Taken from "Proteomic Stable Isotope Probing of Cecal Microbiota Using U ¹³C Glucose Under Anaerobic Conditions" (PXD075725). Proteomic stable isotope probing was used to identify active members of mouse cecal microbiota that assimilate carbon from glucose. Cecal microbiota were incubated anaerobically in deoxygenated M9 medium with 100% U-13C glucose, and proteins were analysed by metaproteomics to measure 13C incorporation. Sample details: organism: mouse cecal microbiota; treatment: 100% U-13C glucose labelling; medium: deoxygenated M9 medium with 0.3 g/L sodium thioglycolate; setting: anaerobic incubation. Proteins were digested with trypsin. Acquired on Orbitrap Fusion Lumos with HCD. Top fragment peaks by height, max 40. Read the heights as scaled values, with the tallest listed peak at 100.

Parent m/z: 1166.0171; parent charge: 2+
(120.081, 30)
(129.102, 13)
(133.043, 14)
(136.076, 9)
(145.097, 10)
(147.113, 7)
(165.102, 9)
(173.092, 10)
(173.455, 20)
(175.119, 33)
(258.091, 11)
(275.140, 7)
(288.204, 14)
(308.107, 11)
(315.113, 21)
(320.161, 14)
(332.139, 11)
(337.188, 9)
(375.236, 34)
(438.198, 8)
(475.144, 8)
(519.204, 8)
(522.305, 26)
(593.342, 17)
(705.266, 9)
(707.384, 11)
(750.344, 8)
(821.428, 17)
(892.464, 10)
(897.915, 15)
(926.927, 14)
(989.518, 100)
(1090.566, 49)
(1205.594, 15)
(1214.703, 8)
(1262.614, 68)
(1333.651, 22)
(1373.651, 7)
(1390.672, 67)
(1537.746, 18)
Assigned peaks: 175.12 (y1+), 288.20 (y2+), 375.24 (y3+), 522.31 (y4+), 593.34 (y5+), 707.38 (y6+), 821.43 (y7+), 892.46 (y8+), 989.52 (y9+), 1090.57 (y10+), 1205.59 (y11+), 1262.61 (y12+), 1333.65 (y13+), 1390.67 (y14+), 1537.75 (y15+), 897.92 (y17++), 173.09 (b2+), 320.16 (b3+), 1373.65 (y14-NH3+), 519.20 (b5-H2O+), 145.10 (a2+), 258.09 (int. PC(cam)), 308.11 (int. FC(cam)), 315.11 (int. C(cam)GP), 475.14 (int. C(cam)GPC(cam)), 120.08 (imm(F)), 133.04 (imm(C(cam)))
Plausible peptides:
1. TAFC(cam)GPC(cam)FGAGDTPANNAFSIR, firm
Elemental formula: C100H147N29O32S2 | Calculated monoisotopic mass: 2330.0208 Da | Precursor mass error: -0.5 ppm | Matched intensity: 83% | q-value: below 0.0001 | Precursor neutral mass: 2330.020 Da | Order taken from the database: T1-A2, C4-G5, P6-C7